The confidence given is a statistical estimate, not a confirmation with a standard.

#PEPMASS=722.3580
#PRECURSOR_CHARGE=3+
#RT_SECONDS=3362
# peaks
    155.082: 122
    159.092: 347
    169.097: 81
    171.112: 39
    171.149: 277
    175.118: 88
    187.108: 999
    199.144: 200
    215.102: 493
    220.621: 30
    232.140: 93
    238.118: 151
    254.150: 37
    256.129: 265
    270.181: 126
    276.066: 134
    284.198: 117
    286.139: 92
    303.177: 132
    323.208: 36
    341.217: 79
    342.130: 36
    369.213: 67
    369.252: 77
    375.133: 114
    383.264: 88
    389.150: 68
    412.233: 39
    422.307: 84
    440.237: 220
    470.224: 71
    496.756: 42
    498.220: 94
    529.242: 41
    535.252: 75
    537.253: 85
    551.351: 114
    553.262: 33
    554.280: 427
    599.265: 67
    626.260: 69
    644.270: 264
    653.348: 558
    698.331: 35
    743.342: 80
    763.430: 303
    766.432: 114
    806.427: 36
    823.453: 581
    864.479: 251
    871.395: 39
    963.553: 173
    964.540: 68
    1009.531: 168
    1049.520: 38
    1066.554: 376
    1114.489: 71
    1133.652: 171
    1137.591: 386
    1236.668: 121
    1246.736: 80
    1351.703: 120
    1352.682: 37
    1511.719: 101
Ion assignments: 175.118 y1, 232.140 y2, 303.177 y3, 440.237 y4, 220.621 y4++, 554.280 y5, 653.348 y6, 766.432 y7, 823.453 y8, 412.233 y8++, 1009.531 y9, 1066.554 y10, 1137.591 y11, 1236.668 y12, 1511.719 y14, 215.102 b2, 286.139 b3, 537.253 y5-NH3, 806.427 y8-NH3, 496.756 y9-NH3++, 1049.520 y10-NH3, 187.108 a2, 155.082 PG internal, 169.097 AP internal, 171.112 VA internal, 238.118 PGT-H2O internal, 256.129 PGT internal, 270.181 GIV internal, 276.066 C(cam)D internal, 369.213 PGTL internal, 375.133 C(cam)DV internal, 389.150 LC(cam)D internal, 529.242 PGTLC(cam) internal, 644.270 PGTLC(cam)D internal, 159.092 imm(W)
Sequence: DVAPGTLC(cam)DVAGWGIVNHAGR [very high, 99%]
Molecular formula: C93H145N29O29S; Error: +1.8 ppm; Explained intensity: 70%; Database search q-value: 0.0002; Source protein: Complement factor D (CFD, P00746); Neutral mass: 2164.052 Da

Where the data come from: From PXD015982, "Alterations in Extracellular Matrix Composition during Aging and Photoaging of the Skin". Source organism: Homo sapiens. Recorded for this sample: material: skin, forearm (sun-exposed); extract: cellular fraction (NaCl/CHAPS). Protease used: trypsin. Measured on LTQ Orbitrap Velos.